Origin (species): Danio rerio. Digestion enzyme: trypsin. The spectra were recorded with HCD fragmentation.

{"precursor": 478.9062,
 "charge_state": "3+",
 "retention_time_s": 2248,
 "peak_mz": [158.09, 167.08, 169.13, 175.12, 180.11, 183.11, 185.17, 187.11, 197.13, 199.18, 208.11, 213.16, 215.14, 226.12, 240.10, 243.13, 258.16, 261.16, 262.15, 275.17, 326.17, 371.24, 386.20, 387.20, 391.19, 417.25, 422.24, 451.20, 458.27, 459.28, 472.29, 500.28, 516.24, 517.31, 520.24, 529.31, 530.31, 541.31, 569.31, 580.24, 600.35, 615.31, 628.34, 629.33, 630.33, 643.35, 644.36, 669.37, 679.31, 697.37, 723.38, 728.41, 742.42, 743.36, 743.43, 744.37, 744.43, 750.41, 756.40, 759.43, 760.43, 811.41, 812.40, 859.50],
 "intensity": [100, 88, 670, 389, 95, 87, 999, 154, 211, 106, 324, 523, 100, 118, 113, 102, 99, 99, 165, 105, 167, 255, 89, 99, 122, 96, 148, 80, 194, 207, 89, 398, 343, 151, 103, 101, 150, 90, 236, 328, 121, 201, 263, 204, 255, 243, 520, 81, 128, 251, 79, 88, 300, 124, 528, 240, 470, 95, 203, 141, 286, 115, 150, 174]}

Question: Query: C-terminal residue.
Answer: Arginine (R).

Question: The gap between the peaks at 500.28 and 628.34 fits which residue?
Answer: A gap of 128.06 fits glutamine (Q), residue mass 128.06.

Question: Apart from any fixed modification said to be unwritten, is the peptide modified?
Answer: Yes. Present: oxidation on M10.

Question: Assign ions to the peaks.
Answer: 175.12: y1 +R, 451.20: y3 +EM[Oxidation], 580.24: y4 +E, 679.31: y5 +V, 258.16: b2 +RT, 371.24: b3 +L, 500.28: b4 +E, 628.34: b5 +Q, 756.40: b6 +Q, 158.09: y1-NH3, 387.20: y3-CH4SO, 516.24: y4-CH4SO, 615.31: y5-CH4SO, 472.29: a4, 600.35: a5, 728.41: a6

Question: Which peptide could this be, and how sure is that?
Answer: RTLEQQVEEM[Oxidation]R
Posterior probability: 99%
Further peaks fit a co-eluting peptide: VLVNAPVSR, charge 2, m/z 477.79; its peaks: 213.16: b2, 262.15: y2, 458.27: y4, 529.31: y5, 643.35: y6, 742.42: y7